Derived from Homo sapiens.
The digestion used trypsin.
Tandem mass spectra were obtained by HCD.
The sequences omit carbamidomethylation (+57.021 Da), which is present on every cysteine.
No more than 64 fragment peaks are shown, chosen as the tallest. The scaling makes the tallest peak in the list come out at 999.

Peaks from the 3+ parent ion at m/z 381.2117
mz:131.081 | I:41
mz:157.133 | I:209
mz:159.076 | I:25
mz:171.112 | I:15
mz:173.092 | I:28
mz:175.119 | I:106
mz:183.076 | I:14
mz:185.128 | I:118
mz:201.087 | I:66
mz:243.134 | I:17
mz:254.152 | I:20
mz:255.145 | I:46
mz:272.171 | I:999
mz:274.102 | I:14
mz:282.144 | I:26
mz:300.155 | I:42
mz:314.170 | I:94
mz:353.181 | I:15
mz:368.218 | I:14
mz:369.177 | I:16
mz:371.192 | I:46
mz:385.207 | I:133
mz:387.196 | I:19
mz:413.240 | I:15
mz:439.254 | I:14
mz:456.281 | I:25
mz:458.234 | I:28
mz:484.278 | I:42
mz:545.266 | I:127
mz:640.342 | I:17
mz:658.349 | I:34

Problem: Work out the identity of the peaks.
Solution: y2 = 272.171, a2 = 157.133, b4 = 385.207, y5 = 545.266, b2 = 185.128, y1 = 175.119, b3 = 314.170, int(EA) = 201.087, y2-NH3 = 255.145, b5 = 484.278, int(EAV) = 300.155, int(SA-CO) = 131.081, y6 = 658.349, int(EA-CO) = 173.092, y4 = 458.234, int(EAV-H2O) = 282.144, a5 = 456.281, int(SA) = 159.076, y3 = 387.196, int(IE) = 243.134, y6-H2O = 640.342, int(IEAV) = 413.240, int(AV) = 171.112, int(SAD) = 274.102, int(EA-H2O) = 183.076

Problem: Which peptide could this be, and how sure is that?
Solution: AIEAVLSADPR
Match confidence: firm

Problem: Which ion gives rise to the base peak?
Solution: What appears at m/z 272.171 is y2, namely the last 2 residues (PR), charge 1+.